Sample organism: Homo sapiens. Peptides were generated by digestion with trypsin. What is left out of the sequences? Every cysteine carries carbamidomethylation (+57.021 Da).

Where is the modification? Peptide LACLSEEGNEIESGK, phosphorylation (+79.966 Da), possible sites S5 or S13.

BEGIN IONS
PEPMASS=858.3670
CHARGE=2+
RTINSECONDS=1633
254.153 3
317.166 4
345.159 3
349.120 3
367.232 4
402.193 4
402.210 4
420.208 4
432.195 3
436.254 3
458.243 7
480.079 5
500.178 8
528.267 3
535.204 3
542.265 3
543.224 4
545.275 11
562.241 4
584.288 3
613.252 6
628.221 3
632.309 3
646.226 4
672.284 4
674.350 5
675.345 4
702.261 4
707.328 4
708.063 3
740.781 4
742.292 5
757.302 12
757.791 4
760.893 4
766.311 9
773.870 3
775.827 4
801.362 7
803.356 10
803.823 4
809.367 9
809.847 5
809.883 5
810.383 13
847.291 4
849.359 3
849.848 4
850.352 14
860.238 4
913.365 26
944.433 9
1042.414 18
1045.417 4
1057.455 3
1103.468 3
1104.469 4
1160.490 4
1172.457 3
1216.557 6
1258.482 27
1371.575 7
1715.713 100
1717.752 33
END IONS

A modification at S13 accounts for b5 at 545.275, y8 at 913.365 and y9 at 1042.414, whereas one at S5 does not. LACLSEEGNEIES[+79.9663]GK, with S13 as the site.

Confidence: confident, 99%
Fragment assignments: prec 1715.713; y11 1258.482; y8 913.365; y9 1042.414; y13-H2O 2+ 757.302; b5 545.275; b7 803.356; y13 2+ 766.311; prec-H3PO4 2+ 809.367; y9-H3PO4 944.433; y4 500.178; b4 458.243; y12 1371.575; b11 1216.557; y5 613.252; y6 742.292; y13-NH3 2+ 757.791; a3 317.166; y4-H3PO4 402.193; y11-H3PO4 1160.490; prec-NH3 2+ 849.848; b10 iso1 1104.469; b10 1103.468; b3 345.159; prec-H2O 2+ 849.359